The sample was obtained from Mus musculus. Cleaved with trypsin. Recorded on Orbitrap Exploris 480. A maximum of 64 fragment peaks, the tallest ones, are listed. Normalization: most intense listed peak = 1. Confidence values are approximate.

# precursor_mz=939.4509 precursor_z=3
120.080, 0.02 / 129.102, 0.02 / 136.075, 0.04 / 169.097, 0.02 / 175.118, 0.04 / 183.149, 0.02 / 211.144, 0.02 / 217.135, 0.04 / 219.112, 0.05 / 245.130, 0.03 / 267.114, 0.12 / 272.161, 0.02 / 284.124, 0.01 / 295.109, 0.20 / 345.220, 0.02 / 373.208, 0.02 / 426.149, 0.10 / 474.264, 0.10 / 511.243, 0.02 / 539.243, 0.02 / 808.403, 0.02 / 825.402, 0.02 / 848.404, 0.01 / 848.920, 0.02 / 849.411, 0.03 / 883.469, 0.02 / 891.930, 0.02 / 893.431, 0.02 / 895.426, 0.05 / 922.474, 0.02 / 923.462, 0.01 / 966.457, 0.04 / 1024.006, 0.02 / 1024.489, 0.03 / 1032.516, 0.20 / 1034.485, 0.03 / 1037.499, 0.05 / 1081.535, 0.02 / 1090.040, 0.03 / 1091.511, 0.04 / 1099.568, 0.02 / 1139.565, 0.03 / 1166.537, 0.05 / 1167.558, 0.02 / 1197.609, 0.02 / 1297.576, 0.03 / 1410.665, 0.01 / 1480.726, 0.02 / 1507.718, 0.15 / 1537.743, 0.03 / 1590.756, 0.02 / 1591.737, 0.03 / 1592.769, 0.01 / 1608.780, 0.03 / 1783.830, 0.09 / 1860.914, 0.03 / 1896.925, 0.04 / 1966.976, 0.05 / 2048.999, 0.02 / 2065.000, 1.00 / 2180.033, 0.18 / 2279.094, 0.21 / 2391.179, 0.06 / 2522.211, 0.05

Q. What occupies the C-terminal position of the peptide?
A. Arginine [R].

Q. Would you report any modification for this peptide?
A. No, nothing to report.

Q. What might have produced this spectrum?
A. YMMIVDPAISSAGPAGSYRPYDEGLR (confidence 99%)

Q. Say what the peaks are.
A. 136.075 imm Y; 169.097 internal PA; 175.118 y1; 267.114 a2; 272.161 internal AIS; 284.124 internal DPA; 295.109 b2; 345.220 y3; 426.149 b3; 474.264 y4; 511.243 a4; 539.243 b4; 848.404 y16(2+); 849.411 y7; 891.930 y17(2+); 1024.006 b20-H2O(2+); 1024.489 b20-NH3(2+); 1032.516 y20(2+); 1034.485 b9; 1090.040 y21(2+); 1139.565 y22(2+); 1480.726 y13; 1537.743 y14; 1590.756 y15-H2O; 1591.737 y15-NH3; 1608.780 y15; 1966.976 y19; 2065.000 b20; 2391.179 y23; 2522.211 y24

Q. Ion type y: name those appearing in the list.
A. y1, y3, y4, y7, y13, y14, y15, y16, y17, y19, y20, y21, y22, y23 and y24.

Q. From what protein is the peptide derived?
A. Lysosomal alpha-glucosidase (Gaa, P70699), residues 438 to 463.